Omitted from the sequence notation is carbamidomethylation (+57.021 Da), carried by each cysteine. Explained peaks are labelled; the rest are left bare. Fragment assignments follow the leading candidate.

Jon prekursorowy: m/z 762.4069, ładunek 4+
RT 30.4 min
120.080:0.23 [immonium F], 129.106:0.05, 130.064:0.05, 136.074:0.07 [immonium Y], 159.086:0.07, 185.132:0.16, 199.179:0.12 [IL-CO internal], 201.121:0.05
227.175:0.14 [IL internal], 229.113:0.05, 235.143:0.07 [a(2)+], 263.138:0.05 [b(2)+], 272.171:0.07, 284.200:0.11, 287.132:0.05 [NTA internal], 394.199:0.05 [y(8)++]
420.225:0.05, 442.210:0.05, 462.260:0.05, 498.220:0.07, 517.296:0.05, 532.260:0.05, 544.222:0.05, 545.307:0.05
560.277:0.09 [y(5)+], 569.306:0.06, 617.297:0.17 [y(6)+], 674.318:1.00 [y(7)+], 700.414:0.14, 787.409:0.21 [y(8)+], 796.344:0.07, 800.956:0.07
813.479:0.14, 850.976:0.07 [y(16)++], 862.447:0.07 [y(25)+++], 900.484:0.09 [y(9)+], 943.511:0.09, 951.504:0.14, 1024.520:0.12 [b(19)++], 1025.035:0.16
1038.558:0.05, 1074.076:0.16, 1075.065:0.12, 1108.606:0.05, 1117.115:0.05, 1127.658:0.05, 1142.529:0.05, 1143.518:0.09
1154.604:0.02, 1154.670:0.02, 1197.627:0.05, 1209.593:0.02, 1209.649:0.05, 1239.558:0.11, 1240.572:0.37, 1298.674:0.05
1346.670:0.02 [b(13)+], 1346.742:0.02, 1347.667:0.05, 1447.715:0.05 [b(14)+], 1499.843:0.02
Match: VYKADAPMNTAAITPLKDFVILGGGQEAR [0.90]
PTMs: none | Calculated monoisotopic mass: 3045.5957 Da | Error: +0.9 ppm | Bonds covered: 10 of 28 | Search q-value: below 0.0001

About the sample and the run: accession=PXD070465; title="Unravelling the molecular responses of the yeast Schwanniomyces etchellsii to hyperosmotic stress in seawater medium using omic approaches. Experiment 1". Recorded for this sample: organism: Schwanniomyces etchellsii; strain: CECT 11406; material: yeast cells. Protein digestion was performed with trypsin. Note that the instrument was TripleTOF 6600+.